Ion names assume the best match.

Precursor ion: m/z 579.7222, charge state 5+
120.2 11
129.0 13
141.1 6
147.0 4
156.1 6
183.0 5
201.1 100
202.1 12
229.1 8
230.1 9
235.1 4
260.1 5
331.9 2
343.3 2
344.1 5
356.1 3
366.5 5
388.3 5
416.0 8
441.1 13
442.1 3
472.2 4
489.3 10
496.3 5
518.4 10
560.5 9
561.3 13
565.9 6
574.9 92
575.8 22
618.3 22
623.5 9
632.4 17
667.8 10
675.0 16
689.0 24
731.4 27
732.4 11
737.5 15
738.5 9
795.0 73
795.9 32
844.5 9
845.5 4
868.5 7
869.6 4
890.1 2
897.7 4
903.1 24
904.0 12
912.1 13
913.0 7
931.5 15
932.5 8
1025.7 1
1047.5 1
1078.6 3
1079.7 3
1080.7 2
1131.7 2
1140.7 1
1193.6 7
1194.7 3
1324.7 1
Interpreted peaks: 120.2 -> immonium F | 129.0 -> y1-H2O | 147.0 -> y1 | 201.1 -> a2 | 229.1 -> b2 | 260.1 -> y2 | 388.3 -> y3 | 472.2 -> y4-NH3 | 489.3 -> y4 | 618.3 -> y5 | 632.4 -> b12++ | 689.0 -> b13++ | 731.4 -> y6 | 732.4 -> y6 13C | 737.5 -> b14++ | 844.5 -> y7 | 845.5 -> y7 13C | 931.5 -> y8 | 932.5 -> y8 13C | 1078.6 -> y9 | 1193.6 -> y10 | 1194.7 -> y10 13C | 1324.7 -> y11
ID: DLPRIEGRPGATLPPMDFSILETKLK, 0.99
Precursor mass error: +0.4 ppm
Share of listed intensity explained: 41%
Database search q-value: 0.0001
Measured neutral mass: 2893.575 Da

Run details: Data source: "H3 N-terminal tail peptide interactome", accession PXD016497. The specimen is from Xenopus laevis. The sample: material: egg extract; extract: biotinylated H3.3 N-terminal tail peptide pull-down, streptavidin beads. Peptides were produced with trypsin as the protease. The fragmentation method was HCD, and the measurements were made on Orbitrap Fusion. Fragment m/z values are accurate only to about 0.5.